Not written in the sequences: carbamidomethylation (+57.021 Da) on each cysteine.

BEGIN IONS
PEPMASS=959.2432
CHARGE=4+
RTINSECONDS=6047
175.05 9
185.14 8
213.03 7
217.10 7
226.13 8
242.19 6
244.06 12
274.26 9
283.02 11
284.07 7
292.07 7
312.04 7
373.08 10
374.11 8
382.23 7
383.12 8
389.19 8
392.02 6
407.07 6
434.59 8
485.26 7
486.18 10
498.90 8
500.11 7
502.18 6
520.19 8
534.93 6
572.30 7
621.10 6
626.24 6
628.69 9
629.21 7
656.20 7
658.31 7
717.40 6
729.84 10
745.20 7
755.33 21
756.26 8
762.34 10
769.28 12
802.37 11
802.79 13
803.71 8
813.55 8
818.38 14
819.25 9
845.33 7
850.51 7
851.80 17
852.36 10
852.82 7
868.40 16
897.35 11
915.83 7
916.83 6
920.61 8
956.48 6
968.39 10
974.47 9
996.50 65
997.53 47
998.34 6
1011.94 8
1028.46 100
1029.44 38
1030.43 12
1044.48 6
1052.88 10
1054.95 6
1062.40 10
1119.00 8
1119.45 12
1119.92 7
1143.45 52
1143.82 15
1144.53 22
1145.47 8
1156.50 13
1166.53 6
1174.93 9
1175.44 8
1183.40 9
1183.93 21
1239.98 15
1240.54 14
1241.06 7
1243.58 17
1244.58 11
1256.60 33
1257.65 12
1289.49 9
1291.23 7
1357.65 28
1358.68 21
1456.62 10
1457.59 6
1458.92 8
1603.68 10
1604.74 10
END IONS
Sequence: VPGQPFELQFLVLENEYQVFVNSKPICQFAHR (98%)
Modifications: only the fixed ones | Chemical formula: C178H265N45O48S | Calculated mass: 3832.9399 Da | Explained intensity: 51% | Backbone bonds with an ion: 22 of 31 | Measured neutral mass: 3832.944 Da | Peptide ends: one end was not made by the enzyme
Identified fragments: y1 175.05, y2 312.04, y3 383.12, y5 658.31, y6 818.38, y8 1028.46, y9 1156.50, y10 1243.58, y11 1357.65, y12 1456.62, y13 1603.68, y13^2+ 802.37, y17^2+ 1062.40, y18^2+ 1119.00, y19^2+ 1183.93, y20^2+ 1239.98, y21^2+ 1289.49, y26^2+ 1604.74, b4 382.23, b6 626.24, b7 755.33, b8 868.40, b9 996.50, b9^2+ 498.90, b10 1143.45, b11 1256.60, a3 226.13, b7 isotope 756.26, y6 isotope 819.25, y8 isotope 1029.44, y10 isotope 1244.58, b11 isotope 1257.65, y11 isotope 1358.68, y12 isotope 1457.59

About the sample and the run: Peptides were produced with trypsin as the protease. Precursor fragmentation: HCD. Fragment tolerance: 0.5 m/z.